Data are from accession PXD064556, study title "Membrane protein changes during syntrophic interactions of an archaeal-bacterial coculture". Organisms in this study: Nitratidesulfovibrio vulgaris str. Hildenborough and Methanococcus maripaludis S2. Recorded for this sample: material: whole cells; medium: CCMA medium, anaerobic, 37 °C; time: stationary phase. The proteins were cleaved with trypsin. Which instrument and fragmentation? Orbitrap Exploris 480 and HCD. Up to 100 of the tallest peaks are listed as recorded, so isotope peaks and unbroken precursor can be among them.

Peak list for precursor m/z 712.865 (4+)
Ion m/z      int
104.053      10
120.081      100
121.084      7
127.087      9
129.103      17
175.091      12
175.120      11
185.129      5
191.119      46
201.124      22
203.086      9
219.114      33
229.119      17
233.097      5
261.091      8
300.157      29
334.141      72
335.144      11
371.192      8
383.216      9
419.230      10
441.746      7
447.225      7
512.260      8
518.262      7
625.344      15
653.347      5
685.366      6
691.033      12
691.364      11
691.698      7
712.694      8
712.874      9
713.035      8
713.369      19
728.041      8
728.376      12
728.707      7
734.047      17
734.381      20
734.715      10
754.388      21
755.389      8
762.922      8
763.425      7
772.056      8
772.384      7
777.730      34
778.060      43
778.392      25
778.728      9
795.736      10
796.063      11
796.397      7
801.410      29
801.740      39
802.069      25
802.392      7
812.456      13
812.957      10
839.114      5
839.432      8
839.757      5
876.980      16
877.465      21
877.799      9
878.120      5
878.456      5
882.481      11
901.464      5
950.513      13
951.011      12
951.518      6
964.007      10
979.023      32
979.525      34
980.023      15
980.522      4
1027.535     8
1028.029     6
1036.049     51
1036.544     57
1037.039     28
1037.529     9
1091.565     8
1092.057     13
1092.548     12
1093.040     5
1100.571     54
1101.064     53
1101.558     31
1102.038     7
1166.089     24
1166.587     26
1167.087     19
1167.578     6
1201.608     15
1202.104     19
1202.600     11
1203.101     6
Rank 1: FADLAMENGFEVRPEFLKELEAHR
Match probability: 0.99
Modifications: none
Molecular formula: C128H194N34O38S
Calculated monoisotopic mass: 2847.4014 Da
Share of listed intensity explained: 84%
Protein: TPR domain protein (DVU_3272, Q726A1)
Residues the ladder does not order: F1-A2, R13-L17, A22-H23
Annotation:
104.053 M immonium
120.081 F immonium
121.084 F immonium+i
175.091 internal-AM-CO
175.120 y_1
185.129 internal-LA
191.119 a_2
201.124 internal-DL-CO
203.086 internal-AM
219.114 b_2
229.119 internal-DL
233.097 internal-ME-CO
261.091 internal-ME
300.157 internal-ADL
334.141 b_3
335.144 b_3+i
371.192 internal-ADLA
383.216 y_3
419.230 a_4
441.746 y_7²⁺
447.225 b_4
512.260 y_4
518.262 b_5
625.344 y_5
691.033 y_17³⁺
691.364 y_17³⁺+i
691.698 y_17³⁺+2i
734.047 y_18³⁺
734.381 y_18³⁺+i
734.715 y_18³⁺+2i
754.388 y_6
755.389 y_6+i
762.922 y_12²⁺
763.425 y_12²⁺+i
777.730 y_19³⁺
778.060 y_19³⁺+i
778.392 y_19³⁺+2i
778.728 y_19³⁺+3i
801.410 y_20³⁺
801.740 y_20³⁺+i
802.069 y_20³⁺+2i
812.456 y_13²⁺
812.957 y_13²⁺+i
876.980 y_14²⁺
882.481 y_7
950.513 y_15²⁺
951.011 y_15²⁺+i
951.518 y_15²⁺+2i
979.023 y_16²⁺
979.525 y_16²⁺+i
980.023 y_16²⁺+2i
980.522 y_16²⁺+3i
1027.535 y_17-NH3²⁺
1028.029 y_17-NH3²⁺+i
1036.049 y_17²⁺
1036.544 y_17²⁺+i
1037.039 y_17²⁺+2i
1091.565 y_18-H2O²⁺
1092.057 y_18-NH3²⁺
1100.571 y_18²⁺
1101.064 y_18²⁺+i
1101.558 y_18²⁺+2i
1166.089 y_19²⁺
1166.587 y_19²⁺+i
1167.087 y_19²⁺+2i
1201.608 y_20²⁺
1202.104 y_20²⁺+i
1202.600 y_20²⁺+2i
1203.101 y_20²⁺+3i